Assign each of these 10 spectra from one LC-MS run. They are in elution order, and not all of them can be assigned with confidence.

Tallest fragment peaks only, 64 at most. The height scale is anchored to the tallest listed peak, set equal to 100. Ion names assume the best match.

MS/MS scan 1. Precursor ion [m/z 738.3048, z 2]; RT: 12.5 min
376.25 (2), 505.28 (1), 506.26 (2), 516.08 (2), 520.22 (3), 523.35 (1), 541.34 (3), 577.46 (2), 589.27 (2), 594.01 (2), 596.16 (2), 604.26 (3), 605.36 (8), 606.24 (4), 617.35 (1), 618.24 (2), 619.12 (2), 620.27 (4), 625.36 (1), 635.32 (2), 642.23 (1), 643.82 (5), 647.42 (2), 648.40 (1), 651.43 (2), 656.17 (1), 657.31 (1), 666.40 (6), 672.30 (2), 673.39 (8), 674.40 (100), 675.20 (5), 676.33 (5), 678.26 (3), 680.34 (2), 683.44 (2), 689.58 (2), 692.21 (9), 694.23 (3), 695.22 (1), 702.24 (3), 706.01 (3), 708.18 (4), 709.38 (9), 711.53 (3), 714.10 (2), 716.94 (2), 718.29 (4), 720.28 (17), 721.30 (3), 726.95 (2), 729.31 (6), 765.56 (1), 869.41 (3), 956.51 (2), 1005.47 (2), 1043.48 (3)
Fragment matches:
y1: 376.25
y5: 869.41
y6: 956.51
y7: 1043.48
y9^2: 643.82
b4: 520.22
y3-17: 666.40
b6-18: 718.29
precursor-18^2: 729.31
Peptide: (+42.01)-M(+15.99)DQSSEGC(+57.02)M(+15.99)K(+229.16) (highly likely)
Mass error: +0.6 ppm

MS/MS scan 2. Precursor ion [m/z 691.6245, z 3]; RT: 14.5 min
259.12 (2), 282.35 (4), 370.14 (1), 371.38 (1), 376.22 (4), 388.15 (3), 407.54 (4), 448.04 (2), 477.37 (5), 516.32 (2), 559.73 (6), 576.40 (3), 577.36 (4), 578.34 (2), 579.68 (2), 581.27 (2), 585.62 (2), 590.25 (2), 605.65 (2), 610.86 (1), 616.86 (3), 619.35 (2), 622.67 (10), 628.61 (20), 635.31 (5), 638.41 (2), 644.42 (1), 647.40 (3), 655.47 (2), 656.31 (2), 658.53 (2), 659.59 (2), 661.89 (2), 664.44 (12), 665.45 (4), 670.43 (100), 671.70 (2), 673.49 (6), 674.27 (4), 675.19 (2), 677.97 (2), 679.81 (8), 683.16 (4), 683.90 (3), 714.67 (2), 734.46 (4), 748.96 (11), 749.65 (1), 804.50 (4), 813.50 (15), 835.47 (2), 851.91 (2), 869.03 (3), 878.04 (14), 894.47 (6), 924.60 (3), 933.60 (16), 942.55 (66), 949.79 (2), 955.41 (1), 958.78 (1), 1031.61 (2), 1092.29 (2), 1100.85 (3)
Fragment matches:
y5: 635.31
y6: 734.46
y7: 894.47
y8^2: 516.32
y9^2: 559.73
y10^2: 628.61
y12^2: 748.96
y13^2: 813.50
y14^2: 878.04
y15^2: 942.55
b4: 577.36
b10^2: 670.43
y15-18^2: 933.60
b4 M+1: 578.34
Peptide: (+42.01)-M(+15.99)EEELQHSHC(+57.02)VNC(+57.02)VSR (almost certain)
Mass error: +0.3 ppm

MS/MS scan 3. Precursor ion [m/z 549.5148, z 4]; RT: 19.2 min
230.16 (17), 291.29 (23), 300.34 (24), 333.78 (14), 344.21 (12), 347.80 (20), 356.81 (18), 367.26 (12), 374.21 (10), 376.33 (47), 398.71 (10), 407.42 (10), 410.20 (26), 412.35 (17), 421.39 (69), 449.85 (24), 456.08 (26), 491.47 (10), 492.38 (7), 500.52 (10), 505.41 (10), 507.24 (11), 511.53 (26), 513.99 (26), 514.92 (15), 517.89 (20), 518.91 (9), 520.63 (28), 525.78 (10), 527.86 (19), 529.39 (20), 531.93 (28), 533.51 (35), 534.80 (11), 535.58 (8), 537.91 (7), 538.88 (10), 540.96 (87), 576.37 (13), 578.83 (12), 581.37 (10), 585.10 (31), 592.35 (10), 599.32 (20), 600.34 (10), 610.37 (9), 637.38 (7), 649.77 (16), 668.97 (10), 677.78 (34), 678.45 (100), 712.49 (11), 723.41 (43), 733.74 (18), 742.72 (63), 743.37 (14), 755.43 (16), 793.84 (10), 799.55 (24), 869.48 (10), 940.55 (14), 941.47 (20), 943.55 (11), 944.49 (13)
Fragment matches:
y3: 374.21
y5: 610.37
y8^2: 456.08
y9^2: 520.63
y10^2: 585.10
y12^2: 677.78
y13^2: 742.72
b1: 367.26
b3: 599.32
b3^2: 300.34
b4: 712.49
b4^2: 356.81
b5^2: 421.39
b6^2: 449.85
b8^2: 578.83
y5-18: 592.35
b3-18: 581.37
b3 M+1: 600.34
Peptide: (+229.16)-HMTLEGEEENGEVHQAR (almost certain)
Mass error: +1.1 ppm

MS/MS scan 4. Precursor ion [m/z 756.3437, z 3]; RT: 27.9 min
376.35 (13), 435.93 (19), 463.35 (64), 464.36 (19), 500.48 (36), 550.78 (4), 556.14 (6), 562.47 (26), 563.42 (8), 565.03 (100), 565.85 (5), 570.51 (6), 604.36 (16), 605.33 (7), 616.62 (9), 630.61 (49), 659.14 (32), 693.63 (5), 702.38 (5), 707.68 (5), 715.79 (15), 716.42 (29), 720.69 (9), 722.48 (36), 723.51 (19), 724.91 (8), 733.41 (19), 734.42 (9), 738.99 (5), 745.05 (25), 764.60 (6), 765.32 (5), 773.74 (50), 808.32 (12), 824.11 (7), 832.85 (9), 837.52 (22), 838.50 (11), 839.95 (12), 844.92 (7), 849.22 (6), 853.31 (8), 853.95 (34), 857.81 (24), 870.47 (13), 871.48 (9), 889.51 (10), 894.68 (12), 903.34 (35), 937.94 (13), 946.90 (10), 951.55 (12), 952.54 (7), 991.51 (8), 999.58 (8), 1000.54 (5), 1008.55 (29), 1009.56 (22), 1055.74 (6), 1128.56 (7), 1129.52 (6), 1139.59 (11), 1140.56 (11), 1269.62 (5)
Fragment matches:
y1: 376.35
y2: 463.35
y3: 562.47
y4: 722.48
y5: 837.52
y6: 951.55
y7: 1008.55
y8: 1139.59
y8^2: 570.51
y12^2: 832.85
b3: 604.36
b4: 733.41
b5: 870.47
b5^2: 435.93
b6: 999.58
b6^2: 500.48
b7: 1128.56
b7^2: 565.03
b8^2: 630.61
b9^2: 659.14
b10^2: 715.79
b11^2: 773.74
b13^2: 903.34
y7-17: 991.51
y2 M+1: 464.36
y3 M+1: 563.42
b3 M+1: 605.33
y4 M+1: 723.51
b4 M+1: 734.42
y5 M+1: 838.50
b5 M+1: 871.48
y6 M+1: 952.54
b6 M+1: 1000.54
y7 M+1: 1009.56
Peptide: (+229.16)-NMEEHEEMGNDC(+57.02)VSK(+229.16) (almost certain)
Mass error: +1.0 ppm

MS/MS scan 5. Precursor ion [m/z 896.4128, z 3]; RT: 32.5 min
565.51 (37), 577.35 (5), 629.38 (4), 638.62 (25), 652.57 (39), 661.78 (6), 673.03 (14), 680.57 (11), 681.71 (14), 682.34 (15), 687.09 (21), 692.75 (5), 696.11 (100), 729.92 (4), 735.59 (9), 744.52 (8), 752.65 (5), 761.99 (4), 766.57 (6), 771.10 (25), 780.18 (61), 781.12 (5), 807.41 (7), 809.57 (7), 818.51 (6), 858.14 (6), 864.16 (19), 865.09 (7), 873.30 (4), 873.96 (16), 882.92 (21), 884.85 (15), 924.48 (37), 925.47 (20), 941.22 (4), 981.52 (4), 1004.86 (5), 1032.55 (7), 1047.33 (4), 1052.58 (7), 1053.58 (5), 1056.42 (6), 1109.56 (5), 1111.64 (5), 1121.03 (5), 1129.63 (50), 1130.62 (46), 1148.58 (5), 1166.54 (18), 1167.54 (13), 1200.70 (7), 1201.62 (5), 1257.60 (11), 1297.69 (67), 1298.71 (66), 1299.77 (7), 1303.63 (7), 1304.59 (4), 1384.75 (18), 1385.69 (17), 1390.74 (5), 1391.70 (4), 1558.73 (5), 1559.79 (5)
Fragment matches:
y4: 577.35
y6: 807.41
y8: 1032.55
y9: 1129.63
y9^2: 565.51
y11: 1297.69
y12: 1384.75
y15^2: 818.51
b6: 924.48
b7: 981.52
b8: 1052.58
b9: 1109.56
b10: 1166.54
b11: 1303.63
b11^2: 652.57
b12: 1390.74
b12^2: 696.11
b13^2: 744.52
b14: 1558.73
b14^2: 780.18
b17^2: 941.22
b12-18^2: 687.09
b13-18^2: 735.59
b14-18^2: 771.10
b6 M+1: 925.47
b8 M+1: 1053.58
b10 M+1: 1167.54
y11 M+1: 1298.71
b11 M+1: 1304.59
y12 M+1: 1385.69
b12 M+1: 1391.70
b14 M+1: 1559.79
Peptide: (+229.16)-YTGEEDGAGGHSPAPPQTEEC(+57.02)LR (almost certain)
Mass error: +1.2 ppm

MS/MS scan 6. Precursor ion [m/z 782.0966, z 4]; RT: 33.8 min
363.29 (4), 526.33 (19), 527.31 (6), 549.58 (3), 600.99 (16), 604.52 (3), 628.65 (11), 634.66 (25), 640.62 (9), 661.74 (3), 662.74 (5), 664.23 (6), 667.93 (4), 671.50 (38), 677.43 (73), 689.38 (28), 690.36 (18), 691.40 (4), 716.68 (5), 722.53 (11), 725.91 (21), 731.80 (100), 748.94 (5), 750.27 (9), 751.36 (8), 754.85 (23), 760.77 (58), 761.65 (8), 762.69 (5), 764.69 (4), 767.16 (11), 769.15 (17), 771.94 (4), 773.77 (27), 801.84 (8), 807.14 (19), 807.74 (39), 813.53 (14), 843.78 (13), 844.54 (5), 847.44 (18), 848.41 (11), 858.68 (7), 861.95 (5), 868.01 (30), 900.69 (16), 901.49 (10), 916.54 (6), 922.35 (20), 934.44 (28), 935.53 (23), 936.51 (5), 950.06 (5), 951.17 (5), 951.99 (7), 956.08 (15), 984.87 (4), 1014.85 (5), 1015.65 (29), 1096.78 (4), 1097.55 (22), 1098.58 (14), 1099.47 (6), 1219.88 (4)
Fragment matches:
y3: 363.29
y4: 526.33
y5: 689.38
y7: 847.44
y8: 934.44
y9: 1097.55
b12^2: 843.78
b13^2: 900.69
b13^3: 600.99
b14^2: 951.17
b14^3: 634.66
b15^3: 677.43
b16^3: 731.80
b17^3: 760.77
y8-18: 916.54
y4 M+1: 527.31
y7 M+1: 848.41
y9 M+1: 1098.58
Peptide: (+229.16)-SHSDNDRPNC(+57.02)SWNTQYSSAYYTSR (almost certain)
Mass error: +1.3 ppm

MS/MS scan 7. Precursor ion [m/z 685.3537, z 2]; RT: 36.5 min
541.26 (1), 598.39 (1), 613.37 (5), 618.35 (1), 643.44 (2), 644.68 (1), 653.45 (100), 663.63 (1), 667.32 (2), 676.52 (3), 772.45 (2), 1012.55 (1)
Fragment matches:
b4: 643.44
b5: 772.45
precursor-18^2: 676.52
Peptide: (+229.16)-QGVEEM(+15.99)LYR (highly likely)
Mass error: +1.3 ppm

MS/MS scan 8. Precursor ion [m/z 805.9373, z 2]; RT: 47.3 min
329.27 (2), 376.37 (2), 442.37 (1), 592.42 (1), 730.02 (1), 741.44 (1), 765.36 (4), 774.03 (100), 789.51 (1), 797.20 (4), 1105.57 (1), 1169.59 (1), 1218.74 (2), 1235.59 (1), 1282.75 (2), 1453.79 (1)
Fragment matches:
y1: 376.37
y3: 592.42
b1: 329.27
b2: 442.37
b5: 741.44
b9: 1235.59
precursor-18^2: 797.20
Peptide: (+229.16)-VLGNQMM(+15.99)SEK(+229.16) (about even) / (+229.16)-VLGNQM(+15.99)MSEK(+229.16) (about even)

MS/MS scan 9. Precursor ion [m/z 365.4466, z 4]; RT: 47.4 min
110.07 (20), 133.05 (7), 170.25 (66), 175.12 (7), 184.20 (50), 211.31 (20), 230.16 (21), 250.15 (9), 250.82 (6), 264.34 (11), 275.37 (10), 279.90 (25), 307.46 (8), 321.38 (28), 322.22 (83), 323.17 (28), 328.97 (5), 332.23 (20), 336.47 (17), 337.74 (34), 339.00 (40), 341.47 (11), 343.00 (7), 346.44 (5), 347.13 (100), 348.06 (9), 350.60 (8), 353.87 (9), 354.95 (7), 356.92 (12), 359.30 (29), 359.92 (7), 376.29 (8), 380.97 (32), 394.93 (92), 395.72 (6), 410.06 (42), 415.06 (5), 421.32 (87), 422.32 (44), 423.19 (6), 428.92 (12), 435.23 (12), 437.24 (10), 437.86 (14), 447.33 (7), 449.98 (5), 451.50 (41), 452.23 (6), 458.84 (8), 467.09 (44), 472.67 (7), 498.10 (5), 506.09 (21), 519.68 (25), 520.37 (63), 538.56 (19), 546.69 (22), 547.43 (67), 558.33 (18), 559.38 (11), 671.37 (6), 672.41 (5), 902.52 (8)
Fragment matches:
y1: 175.12
y2: 322.22
y3: 421.32
y3^2: 211.31
y4: 558.33
y4^2: 279.90
y5: 671.37
y5^2: 336.47
y6^2: 410.06
y7^2: 467.09
y8^2: 546.69
b1^2: 184.20
b2^2: 264.34
b3^2: 321.38
b4^2: 394.93
b5^2: 451.50
b6^2: 519.68
b6^3: 347.13
H immonium: 110.07
Peptide: (+229.16)-HC(+57.02)NFLHVFR (almost certain)
Mass error: +1.4 ppm

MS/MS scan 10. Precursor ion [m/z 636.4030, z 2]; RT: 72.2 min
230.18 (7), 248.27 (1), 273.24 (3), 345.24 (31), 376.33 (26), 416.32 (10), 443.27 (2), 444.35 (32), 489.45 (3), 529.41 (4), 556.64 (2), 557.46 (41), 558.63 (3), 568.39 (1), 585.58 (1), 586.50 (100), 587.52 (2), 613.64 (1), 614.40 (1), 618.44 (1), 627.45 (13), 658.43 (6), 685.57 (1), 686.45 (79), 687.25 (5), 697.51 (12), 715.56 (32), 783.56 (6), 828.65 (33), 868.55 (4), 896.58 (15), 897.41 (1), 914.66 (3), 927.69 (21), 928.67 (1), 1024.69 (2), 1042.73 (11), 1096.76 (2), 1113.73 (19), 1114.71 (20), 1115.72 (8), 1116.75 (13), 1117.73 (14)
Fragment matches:
y1: 376.33
y2: 489.45
y3: 586.50
y4: 715.56
y5: 828.65
y6: 927.69
b1: 345.24
b2: 444.35
b3: 557.46
b4: 686.45
b5: 783.56
b6: 896.58
y4-18: 697.51
a2: 416.32
a3: 529.41
a4: 658.43
a6: 868.55
precursor-18^2: 627.45
b3 M+1: 558.63
y3 M+1: 587.52
b6 M+1: 897.41
y6 M+1: 928.67
Peptide: (+229.16)-DVIEPIK(+229.16) (almost certain)
Mass error: +1.0 ppm

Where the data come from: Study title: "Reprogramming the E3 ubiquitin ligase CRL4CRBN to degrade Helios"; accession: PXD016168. The sample is from Homo sapiens. The peptides result from digestion with trypsin. The mass spectrometer used was Orbitrap Fusion Lumos, with CID as the fragmentation method. The fragment scans are low resolution (about ±0.5 m/z).